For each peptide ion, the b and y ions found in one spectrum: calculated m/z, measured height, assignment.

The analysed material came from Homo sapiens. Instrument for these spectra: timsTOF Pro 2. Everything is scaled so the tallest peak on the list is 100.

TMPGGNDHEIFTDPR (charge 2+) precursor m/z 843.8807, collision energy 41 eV
m/z = 272.172 I = 100 ion = y2; m/z = 748.399 I = 61 ion = y6; m/z = 1415.590 I = 58 ion = b13; m/z = 939.362 I = 56 ion = b9; m/z = 1454.666 I = 45 ion = y13; m/z = 1014.500 I = 44 ion = y8
m/z = 635.315 I = 43 ion = y5; m/z = 1052.447 I = 42 ion = b10; m/z = 1129.527 I = 38 ion = y9; m/z = 1300.592 I = 34 ion = y11; m/z = 810.320 I = 19 ion = b8

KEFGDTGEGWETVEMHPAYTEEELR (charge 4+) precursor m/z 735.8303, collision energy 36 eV
m/z = 802.375 I = 100 ion = y13++; m/z = 864.373 I = 64 ion = b8; m/z = 1107.474 I = 64 ion = b10; m/z = 688.319 I = 62 ion = y11++; m/z = 917.420 I = 60 ion = y15++; m/z = 921.395 I = 59 ion = b9
m/z = 678.309 I = 59 ion = b6; m/z = 546.288 I = 58 ion = y4; m/z = 852.898 I = 56 ion = y14++; m/z = 1107.532 I = 38 ion = y9; m/z = 939.442 I = 30 ion = y7

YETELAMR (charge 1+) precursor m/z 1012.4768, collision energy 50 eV
m/z = 838.365 I = 100 ion = b7; m/z = 720.371 I = 88 ion = y6; m/z = 490.281 I = 56 ion = y4; m/z = 707.325 I = 46 ion = b6; m/z = 619.323 I = 7 ion = y5

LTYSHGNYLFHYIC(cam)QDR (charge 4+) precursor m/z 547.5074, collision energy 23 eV
m/z = 659.315 I = 100 ion = b6; m/z = 569.759 I = 67 ion = y8++; m/z = 330.161 I = 62 ion = b6++; m/z = 861.894 I = 59 ion = y13++; m/z = 496.224 I = 53 ion = y7++; m/z = 667.320 I = 48 ion = b11++
m/z = 1049.505 I = 44 ion = b9; m/z = 626.301 I = 44 ion = y9++; m/z = 991.441 I = 41 ion = y7; m/z = 793.364 I = 37 ion = y12++; m/z = 346.163 I = 35 ion = y5++; m/z = 854.383 I = 34 ion = y6
m/z = 468.714 I = 33 ion = b8++; m/z = 578.235 I = 32 ion = y4; m/z = 1138.510 I = 25 ion = y8; m/z = 936.421 I = 21 ion = b8; m/z = 691.319 I = 19 ion = y5; m/z = 427.695 I = 18 ion = y6++